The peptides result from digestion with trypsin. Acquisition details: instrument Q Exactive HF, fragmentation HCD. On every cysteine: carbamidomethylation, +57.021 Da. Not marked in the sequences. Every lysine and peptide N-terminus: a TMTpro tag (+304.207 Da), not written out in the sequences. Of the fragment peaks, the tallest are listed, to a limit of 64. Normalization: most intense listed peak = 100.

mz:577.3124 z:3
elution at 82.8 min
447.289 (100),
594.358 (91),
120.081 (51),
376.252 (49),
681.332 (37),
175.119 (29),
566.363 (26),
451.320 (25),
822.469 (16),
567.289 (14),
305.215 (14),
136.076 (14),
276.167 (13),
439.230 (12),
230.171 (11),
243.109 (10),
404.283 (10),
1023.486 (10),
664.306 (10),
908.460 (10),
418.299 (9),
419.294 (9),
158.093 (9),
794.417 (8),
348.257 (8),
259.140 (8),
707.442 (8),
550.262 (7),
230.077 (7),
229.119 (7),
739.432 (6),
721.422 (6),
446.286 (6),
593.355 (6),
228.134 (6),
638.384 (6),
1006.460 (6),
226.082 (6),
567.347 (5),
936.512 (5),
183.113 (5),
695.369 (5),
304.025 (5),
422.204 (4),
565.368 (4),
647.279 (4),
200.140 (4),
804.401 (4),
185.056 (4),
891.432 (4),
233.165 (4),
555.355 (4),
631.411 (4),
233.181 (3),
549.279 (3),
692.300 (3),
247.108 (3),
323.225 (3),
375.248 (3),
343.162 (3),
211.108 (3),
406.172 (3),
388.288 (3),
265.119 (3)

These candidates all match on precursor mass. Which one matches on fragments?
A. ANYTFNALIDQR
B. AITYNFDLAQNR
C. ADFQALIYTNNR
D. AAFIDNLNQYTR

D - AAFIDNLNQYTR. How many b and y ions match? 2 for A, 2 for B, 2 for C and 14 for D.

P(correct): 99%
Labelled peaks: 120.081 (imm F) | 136.076 (imm Y) | 158.093 (y1-17) | 175.119 (y1) | 200.140 (NL-28 internal) | 228.134 (NL internal) | 229.119 (ID internal) | 230.077 (DN internal) | 243.109 (NQ internal) | 247.108 (YT-18 internal) | 259.140 (y2-17) | 265.119 (YT internal) | 276.167 (y2) | 305.215 (whole tag) | 343.162 (IDN internal) | 348.257 (a1) | 376.252 (b1) | 406.172 (NQY internal) | 419.294 (a2) | 422.204 (y3-17) | 439.230 (y3) | 447.289 (b2) | 549.279 (y4-18) | 550.262 (y4-17) | 566.363 (a3) | 567.289 (y4) | 594.358 (b3) | 664.306 (y5-17) | 681.332 (y5) | 707.442 (b4) | 794.417 (y6) | 822.469 (b5) | 891.432 (y7-17) | 908.460 (y7) | 936.512 (b6) | 1006.460 (y8-17) | 1023.486 (y8)